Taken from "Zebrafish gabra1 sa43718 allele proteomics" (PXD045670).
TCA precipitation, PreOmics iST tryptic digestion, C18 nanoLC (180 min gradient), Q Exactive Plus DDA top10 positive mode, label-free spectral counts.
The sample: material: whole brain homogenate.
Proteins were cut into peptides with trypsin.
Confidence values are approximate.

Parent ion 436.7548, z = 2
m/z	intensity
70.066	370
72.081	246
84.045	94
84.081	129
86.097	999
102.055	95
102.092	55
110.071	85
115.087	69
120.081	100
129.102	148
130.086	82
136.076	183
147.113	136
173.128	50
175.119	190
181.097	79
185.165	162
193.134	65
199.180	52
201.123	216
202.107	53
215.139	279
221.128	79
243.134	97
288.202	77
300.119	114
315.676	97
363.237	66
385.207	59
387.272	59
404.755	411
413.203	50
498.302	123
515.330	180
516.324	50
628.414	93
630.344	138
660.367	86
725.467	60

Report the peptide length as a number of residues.
Peptide length = 7 residues.

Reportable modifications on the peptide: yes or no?
Yes. To be listed: oxidation on M1.

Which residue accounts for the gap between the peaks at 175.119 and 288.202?
They sit 113.083 apart, and that matches leucine or isoleucine (L/I) (residue mass 113.084).

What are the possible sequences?
M[Oxidation]PIQVIR (prob. 99%)

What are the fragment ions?
175.119 y1; 288.202 y2; 387.272 y3; 515.330 y4; 628.414 y5; 725.467 y6; 363.237 y6 2+; 498.302 y4-NH3; 181.097 b2-CH4SO; 404.755 precursor-CH4SO 2+; 70.066 P immonium; 72.081 V immonium; 84.045 Q-NH3 immonium; 86.097 L/I immonium

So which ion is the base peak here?
Ion L/I immonium is the peak at m/z 86.097: the immonium ion of leucine or isoleucine.

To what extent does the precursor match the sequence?
Theoretical m/z = 436.7548, thus error = +0.1 ppm.

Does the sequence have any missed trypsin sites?
Count: 0.